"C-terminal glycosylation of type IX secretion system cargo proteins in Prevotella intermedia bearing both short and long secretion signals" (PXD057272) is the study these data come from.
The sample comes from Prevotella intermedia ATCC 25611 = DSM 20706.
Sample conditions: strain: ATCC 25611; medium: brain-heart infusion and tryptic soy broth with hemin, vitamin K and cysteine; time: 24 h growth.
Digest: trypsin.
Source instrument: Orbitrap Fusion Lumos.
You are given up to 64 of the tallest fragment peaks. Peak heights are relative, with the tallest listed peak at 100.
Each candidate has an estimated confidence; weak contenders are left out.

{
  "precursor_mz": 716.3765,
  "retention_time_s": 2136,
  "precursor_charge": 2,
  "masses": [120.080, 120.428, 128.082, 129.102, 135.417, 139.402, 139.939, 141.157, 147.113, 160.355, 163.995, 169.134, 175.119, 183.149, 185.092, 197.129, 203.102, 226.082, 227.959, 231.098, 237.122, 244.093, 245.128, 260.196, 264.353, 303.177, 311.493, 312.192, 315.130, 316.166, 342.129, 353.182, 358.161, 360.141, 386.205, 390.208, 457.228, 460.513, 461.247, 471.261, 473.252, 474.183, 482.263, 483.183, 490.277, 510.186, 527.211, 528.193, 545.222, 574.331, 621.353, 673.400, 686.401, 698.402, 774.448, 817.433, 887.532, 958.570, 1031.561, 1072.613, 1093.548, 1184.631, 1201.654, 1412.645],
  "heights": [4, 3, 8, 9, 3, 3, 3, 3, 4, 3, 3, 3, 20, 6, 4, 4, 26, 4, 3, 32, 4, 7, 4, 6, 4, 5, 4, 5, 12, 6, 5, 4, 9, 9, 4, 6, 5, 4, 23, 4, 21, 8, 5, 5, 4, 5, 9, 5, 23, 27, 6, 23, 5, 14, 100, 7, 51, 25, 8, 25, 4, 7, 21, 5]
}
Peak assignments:
175.119: y1+
303.177: y2+
390.208: y3+
461.247: y4+
574.331: y5+
673.400: y6+
774.448: y7+
887.532: y8+
958.570: y9+
1072.613: y10+
1201.654: y11+
231.098: b2+
360.141: b3+
474.183: b4+
545.222: b5+
1184.631: y11-NH3+
342.129: b3-H2O+
527.211: b5-H2O+
528.193: b5-NH3+
203.102: a2+
226.082: EN-H2O internal
244.093: EN internal
315.130: ENA internal
Candidate sequences:
1. TEENAITVIASQR, probability 99%
Formula: C59H102N18O23
Calculated monoisotopic mass: 1430.7365 Da
Precursor error: +1.3 ppm
Residues the ladder does not order: T1-E2